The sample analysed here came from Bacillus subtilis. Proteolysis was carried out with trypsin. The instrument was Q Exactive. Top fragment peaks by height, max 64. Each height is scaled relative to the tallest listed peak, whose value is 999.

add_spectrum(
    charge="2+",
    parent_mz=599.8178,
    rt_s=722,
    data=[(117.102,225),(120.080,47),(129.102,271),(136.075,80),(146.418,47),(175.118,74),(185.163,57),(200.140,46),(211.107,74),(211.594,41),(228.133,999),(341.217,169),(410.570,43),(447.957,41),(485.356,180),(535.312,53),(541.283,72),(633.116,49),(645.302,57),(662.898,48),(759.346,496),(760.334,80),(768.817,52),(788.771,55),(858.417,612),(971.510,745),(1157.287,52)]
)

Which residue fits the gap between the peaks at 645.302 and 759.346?
Measured gap 114.044 versus residue mass 114.043: a match to asparagine (N).

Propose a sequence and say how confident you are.
1. VQIVNNNNGAR, high

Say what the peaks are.
175.118 [y(1)+] | 645.302 [y(6)+] | 759.346 [y(7)+] | 858.417 [y(8)+] | 228.133 [b(2)+] | 341.217 [b(3)+] | 211.107 [b(2)-NH3+] | 200.140 [a(2)+]